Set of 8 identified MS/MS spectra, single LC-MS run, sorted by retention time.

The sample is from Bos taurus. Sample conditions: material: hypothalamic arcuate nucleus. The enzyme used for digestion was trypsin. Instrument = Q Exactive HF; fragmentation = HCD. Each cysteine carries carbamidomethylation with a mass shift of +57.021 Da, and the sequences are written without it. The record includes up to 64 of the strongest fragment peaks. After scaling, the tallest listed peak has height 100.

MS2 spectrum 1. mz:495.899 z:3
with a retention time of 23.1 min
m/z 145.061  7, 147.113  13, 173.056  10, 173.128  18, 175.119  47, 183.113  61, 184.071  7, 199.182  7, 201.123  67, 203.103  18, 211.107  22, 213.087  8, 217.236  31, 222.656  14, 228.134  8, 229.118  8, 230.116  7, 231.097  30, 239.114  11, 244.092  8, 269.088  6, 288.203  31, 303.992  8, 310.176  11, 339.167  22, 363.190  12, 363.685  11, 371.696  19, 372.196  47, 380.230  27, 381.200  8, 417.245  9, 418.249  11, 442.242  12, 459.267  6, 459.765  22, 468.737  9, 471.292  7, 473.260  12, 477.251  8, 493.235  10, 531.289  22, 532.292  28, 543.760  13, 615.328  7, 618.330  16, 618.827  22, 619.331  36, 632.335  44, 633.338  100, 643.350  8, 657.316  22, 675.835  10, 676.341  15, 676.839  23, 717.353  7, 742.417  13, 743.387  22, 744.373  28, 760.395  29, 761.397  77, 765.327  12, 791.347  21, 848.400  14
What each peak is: 147.11 y1+, 632.34 y5+, 848.40 y7+, 493.24 y8++, 543.76 y9++, 657.32 y12++, 173.06 b2+, 269.09 b4-H2O+, 145.06 a2+
Best match: GDGGITHSEEINEK - 90%
Modifications: none; Measured neutral mass: 1484.675 Da

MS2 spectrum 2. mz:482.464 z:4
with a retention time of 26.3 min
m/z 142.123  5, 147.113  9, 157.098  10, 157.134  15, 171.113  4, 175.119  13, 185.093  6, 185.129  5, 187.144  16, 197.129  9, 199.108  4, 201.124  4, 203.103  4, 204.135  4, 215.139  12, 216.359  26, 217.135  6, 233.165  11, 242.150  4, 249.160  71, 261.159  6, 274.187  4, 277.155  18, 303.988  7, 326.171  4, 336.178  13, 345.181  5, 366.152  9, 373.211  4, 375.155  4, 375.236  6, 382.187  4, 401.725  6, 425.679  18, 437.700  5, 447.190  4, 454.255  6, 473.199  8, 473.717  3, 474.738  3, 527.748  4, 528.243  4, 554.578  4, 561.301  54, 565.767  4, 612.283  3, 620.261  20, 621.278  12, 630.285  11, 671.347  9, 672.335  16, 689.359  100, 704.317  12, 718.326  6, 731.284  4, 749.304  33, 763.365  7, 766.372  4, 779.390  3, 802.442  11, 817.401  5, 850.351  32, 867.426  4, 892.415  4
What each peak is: 175.12 y1+, 454.26 y4+, 763.37 y7+, 382.19 y7++, 527.75 y9++, 185.09 b2+, 612.28 b6+, 437.70 y8-NH3++, 157.10 a2+
Best match: SPPGLCNM(ox)YQDGHHAAR - 90%
Modifications: oxidation on M8; Measured neutral mass: 1925.827 Da
Likely co-fragmented peptide: YLQGETVR/2 at m/z 483.26, with 274.19 y2+, 277.16 b2+, 375.24 y3+, 561.30 y5+, 689.36 y6+, 802.44 y7+

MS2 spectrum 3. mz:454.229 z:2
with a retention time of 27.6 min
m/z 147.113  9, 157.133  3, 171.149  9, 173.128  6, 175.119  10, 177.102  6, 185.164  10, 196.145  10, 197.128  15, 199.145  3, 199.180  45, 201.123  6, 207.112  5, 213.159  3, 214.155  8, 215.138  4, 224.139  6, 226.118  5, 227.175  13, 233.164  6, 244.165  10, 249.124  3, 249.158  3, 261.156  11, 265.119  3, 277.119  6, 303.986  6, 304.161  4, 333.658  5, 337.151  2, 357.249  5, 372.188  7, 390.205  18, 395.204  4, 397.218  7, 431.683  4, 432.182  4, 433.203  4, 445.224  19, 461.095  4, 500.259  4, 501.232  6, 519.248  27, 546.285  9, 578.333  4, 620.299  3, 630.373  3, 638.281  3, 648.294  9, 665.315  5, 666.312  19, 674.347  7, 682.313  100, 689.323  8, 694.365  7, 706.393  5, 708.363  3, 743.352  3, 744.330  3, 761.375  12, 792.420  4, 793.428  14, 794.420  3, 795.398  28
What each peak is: 147.11 y1+, 261.16 y2+, 390.21 y3+, 519.25 y4+, 666.31 y5+, 333.66 y5++, 648.29 y5-H2O+, 761.38 y6-H2O+, 224.14 b2-H2O+, 372.19 b3-NH3+, 501.23 b4-NH3+, 744.33 b6-NH3+, 214.16 a2+, 445.22 precursor-H2O++
Best match: QIFEENK - 98%
Modifications: none; Measured neutral mass: 906.443 Da

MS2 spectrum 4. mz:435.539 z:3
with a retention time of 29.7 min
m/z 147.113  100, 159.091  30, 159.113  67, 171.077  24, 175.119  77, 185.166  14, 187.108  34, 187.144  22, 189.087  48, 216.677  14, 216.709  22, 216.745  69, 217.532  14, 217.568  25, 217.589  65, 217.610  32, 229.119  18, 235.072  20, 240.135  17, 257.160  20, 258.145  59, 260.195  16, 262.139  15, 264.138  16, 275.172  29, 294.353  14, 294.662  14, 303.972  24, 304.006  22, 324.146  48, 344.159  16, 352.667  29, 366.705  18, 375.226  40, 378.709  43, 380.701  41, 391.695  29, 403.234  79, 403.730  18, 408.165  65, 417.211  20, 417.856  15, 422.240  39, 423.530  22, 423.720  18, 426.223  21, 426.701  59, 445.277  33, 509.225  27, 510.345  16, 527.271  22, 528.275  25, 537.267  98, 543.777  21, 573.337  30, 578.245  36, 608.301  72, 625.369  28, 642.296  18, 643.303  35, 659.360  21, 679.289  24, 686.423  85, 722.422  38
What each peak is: 147.11 y1+, 275.17 y2+, 422.24 y3+, 537.27 y4+, 608.30 y5+, 324.15 b2+, 509.23 b5+, 257.16 y2-H2O+, 258.15 y2-NH3+, 578.25 b6-H2O+, 679.29 b7-H2O+, 159.09 imm(W)
Best match: WHGAGSTADFQK - 99%
Modifications: none; Measured neutral mass: 1303.595 Da

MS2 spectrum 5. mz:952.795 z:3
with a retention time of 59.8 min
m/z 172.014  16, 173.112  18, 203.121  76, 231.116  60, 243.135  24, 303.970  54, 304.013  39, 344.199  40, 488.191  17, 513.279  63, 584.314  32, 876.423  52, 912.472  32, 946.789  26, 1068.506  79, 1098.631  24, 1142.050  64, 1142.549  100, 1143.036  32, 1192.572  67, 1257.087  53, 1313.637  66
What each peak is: 513.28 y5+, 584.31 y6+, 1068.51 y23++, 1142.05 y24++, 1192.57 y25++, 1257.09 y26++, 1313.64 y27++, 231.12 b2+, 344.20 b3+, 203.12 a2+, 946.79 precursor-H2O+++, 243.14 int LE, 1142.55 y24++ M+1
Best match: MVLETFGGDGHARGDSVSQGTGLAPGSPR - 90%
Modifications: none; Measured neutral mass: 2855.363 Da

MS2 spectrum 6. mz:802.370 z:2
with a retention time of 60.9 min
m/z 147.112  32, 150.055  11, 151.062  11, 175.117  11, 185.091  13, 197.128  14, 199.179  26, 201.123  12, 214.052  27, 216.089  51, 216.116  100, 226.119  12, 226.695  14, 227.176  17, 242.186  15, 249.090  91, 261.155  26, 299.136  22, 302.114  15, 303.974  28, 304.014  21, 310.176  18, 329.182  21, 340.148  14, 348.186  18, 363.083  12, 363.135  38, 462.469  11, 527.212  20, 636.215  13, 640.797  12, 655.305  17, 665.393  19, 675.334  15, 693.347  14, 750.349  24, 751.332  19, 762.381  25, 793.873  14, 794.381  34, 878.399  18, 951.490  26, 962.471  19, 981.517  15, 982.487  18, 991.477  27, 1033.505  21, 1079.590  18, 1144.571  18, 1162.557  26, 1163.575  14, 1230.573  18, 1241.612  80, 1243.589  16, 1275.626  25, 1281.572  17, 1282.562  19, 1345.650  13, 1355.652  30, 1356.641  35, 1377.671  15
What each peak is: 147.11 y1+, 310.18 y2+, 665.39 y5+, 1144.57 y9+, 1241.61 y10+, 1355.65 y11+, 249.09 b2+, 363.14 b3+, 185.09 b2-CH4SO+, 299.14 b3-CH4SO+, 1230.57 b11-CH4SO+
Best match: TM(ox)NPYSNDILEYK - 99%
Modifications: oxidation on M2; Measured neutral mass: 1602.725 Da

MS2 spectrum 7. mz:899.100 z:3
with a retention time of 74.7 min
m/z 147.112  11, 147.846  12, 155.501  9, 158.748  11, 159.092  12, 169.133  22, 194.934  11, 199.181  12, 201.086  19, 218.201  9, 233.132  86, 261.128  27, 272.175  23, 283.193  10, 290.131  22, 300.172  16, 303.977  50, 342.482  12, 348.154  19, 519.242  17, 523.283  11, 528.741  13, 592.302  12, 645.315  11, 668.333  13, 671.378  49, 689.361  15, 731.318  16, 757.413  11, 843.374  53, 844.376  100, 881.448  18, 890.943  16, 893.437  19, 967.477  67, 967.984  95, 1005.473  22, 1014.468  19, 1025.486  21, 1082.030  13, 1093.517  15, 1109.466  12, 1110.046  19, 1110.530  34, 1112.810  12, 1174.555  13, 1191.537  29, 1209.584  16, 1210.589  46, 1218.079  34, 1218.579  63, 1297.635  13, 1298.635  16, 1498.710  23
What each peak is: 147.11 y1+, 519.24 y5+, 731.32 y7+, 967.48 y18++, 1110.05 y21++, 1174.56 y22++, 1218.08 y23++, 261.13 b2+, 348.15 b3+, 1210.59 b23++, 1209.58 y23-NH3++, 233.13 a2+, 893.44 precursor-NH3+++, 967.98 y18++ M+1, 1218.58 y23++ M+1
Best match: M(ox)ISEGLDPDLLERPDAPVPDGEGEK - 90%
Modifications: oxidation on M1; Measured neutral mass: 2694.278 Da

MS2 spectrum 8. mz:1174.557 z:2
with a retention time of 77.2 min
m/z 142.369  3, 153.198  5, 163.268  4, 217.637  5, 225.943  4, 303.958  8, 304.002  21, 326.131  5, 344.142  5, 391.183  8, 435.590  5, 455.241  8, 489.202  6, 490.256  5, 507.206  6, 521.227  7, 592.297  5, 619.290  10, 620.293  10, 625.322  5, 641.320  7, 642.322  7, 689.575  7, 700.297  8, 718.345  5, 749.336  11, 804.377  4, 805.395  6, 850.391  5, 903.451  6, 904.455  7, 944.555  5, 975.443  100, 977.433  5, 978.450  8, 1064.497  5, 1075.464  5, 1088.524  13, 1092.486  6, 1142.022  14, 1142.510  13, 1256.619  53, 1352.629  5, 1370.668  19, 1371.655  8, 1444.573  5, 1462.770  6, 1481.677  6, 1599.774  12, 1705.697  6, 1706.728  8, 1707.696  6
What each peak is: 391.18 y3+, 490.26 y4+, 619.29 y5+, 975.44 y8+, 1088.52 y9+, 1256.62 y11+, 1370.67 y12+, 1599.77 y14+, 344.14 b3+, 507.21 b4+, 620.29 b5+, 749.34 b6+, 850.39 b7+, 978.45 b8+, 1092.49 b9+, 1352.63 y12-H2O+, 1481.68 y13-NH3+, 326.13 b3-H2O+, 489.20 b4-H2O+, 1075.46 b9-NH3+, 592.30 a5+, 1064.50 a9+, 521.23 int DYLE, 700.30 int PCVEVD
Best match: EVDYLETQNPALPCVEVDEK - 99%
Modifications: only the fixed ones; Measured neutral mass: 2347.099 Da